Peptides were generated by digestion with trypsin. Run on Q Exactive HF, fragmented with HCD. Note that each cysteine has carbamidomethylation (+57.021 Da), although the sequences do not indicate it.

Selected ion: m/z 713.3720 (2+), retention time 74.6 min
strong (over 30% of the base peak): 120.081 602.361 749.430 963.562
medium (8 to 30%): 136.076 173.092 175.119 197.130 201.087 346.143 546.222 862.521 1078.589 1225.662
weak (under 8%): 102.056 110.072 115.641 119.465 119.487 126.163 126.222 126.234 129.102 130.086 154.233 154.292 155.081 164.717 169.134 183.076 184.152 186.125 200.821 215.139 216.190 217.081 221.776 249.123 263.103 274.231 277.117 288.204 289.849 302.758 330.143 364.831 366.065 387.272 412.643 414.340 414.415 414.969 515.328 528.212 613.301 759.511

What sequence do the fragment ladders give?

With m/z 713.3720 and charge 2+, the precursor has a neutral mass of 1424.729 Da.

y ladder, starting at 19.018 for water plus a proton, read from the C-terminus:
y1 175.119: +156.101 = R
y2 288.204: +113.085 = L/I
y3 387.272: +99.068 = V
y4 515.328: +128.056 = Q
y5 602.361: +87.033 = S
y6 749.430: +147.069 = F
y7 862.521: +113.091 = L/I
y8 963.562: +101.041 = T
y9 1078.589: +115.027 = D
y10 1225.662: +147.073 = F
From the last y ion to the intact peptide (MH+): 200.07 = a gap that fits A + E (order open)

Together the steps give <200.07>FDTLFSQVLR, with each open stretch written as its mass. Leu and Ile weigh the same, so both are written L.

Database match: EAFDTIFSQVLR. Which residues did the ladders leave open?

200.07 Da is EA, whose residues add up to 200.080.
The peptide's calculated mass is 1424.730 Da.

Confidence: high, 99%
Matched peaks:
y1	175.119
y2	288.204
y3	387.272
y4	515.328
y5	602.361
y6	749.430
y7	862.521
y8	963.562
y9	1078.589
y10	1225.662
b2	201.087
b2-H2O	183.076
b3-H2O	330.143
b5-H2O	546.222
a1	102.056
a2	173.092
internal TI-H2O	197.130
internal TI	215.139
internal DT	217.081
internal FD	263.103
immonium F	120.081